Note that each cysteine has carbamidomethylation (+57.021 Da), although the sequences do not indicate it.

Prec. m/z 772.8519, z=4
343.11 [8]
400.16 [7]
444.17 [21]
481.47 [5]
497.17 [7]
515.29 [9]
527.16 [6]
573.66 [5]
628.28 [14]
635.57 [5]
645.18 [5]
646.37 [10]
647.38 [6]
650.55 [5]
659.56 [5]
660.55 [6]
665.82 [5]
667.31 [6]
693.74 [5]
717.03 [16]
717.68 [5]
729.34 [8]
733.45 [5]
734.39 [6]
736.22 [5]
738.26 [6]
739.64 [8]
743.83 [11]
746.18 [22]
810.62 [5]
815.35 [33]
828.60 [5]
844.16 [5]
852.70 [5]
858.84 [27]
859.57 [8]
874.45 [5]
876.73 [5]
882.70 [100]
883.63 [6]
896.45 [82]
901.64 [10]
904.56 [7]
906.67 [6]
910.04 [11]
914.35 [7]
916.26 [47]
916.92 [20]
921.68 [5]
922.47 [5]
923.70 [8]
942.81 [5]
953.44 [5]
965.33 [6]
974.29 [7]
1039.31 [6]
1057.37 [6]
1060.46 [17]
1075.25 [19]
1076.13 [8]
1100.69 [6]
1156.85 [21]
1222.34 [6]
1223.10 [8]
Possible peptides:
1. DKAHHPLSGSPEENSSTATMAYMMATPAR | 0.90
Mods: none; Theoretical neutral mass: 3087.3848 Da; Bond coverage: 8 of 28; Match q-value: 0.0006; Taxon: Mus musculus
Peak labels:
343.11 [8] "y3"
400.16 [7] "none"
444.17 [21] "y4"
481.47 [5] "none"
497.17 [7] "none"
515.29 [9] "y5"
527.16 [6] "none"
573.66 [5] "none"
628.28 [14] "y6-H2O"
635.57 [5] "none"
645.18 [5] "none"
646.37 [10] "y6"
647.38 [6] "none"
650.55 [5] "none"
659.56 [5] "none"
660.55 [6] "none"
665.82 [5] "none"
667.31 [6] "none"
693.74 [5] "none"
717.03 [16] "b21 3+"
717.68 [5] "none"
729.34 [8] "none"
733.45 [5] "none"
734.39 [6] "none"
736.22 [5] "none"
738.26 [6] "none"
739.64 [8] "none"
743.83 [11] "none"
746.18 [22] "none"
810.62 [5] "none"
815.35 [33] "b23 3+"
828.60 [5] "none"
844.16 [5] "none"
852.70 [5] "none"
858.84 [27] "b24 3+"
859.57 [8] "none"
874.45 [5] "none"
876.73 [5] "none"
882.70 [100] "b25 3+"
883.63 [6] "none"
896.45 [82] "none"
901.64 [10] "none"
904.56 [7] "none"
906.67 [6] "none"
910.04 [11] "none"
914.35 [7] "none"
916.26 [47] "b26 3+"
916.92 [20] "y17 2+"
921.68 [5] "none"
922.47 [5] "y8-H2O"
923.70 [8] "b18 2+"
942.81 [5] "none"
953.44 [5] "none"
965.33 [6] "none"
974.29 [7] "none"
1039.31 [6] "none"
1057.37 [6] "none"
1060.46 [17] "none"
1075.25 [19] "b21 2+"
1076.13 [8] "none"
1100.69 [6] "none"
1156.85 [21] "b22 2+"
1222.34 [6] "none"
1223.10 [8] "none"

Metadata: The study covers Mus musculus and Rattus norvegicus. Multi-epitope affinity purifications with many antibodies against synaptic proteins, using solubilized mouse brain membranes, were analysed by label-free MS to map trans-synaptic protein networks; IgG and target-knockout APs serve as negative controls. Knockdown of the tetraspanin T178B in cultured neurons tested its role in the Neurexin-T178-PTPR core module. Sample conditions: material: brain membrane fraction; treatment: affinity purification with anti-NRX1A; method: Orbitrap Elite, CID top10. Cleavage enzyme: trypsin. Fragmentation by CID. The fragment scans are low resolution (about ±0.5 m/z).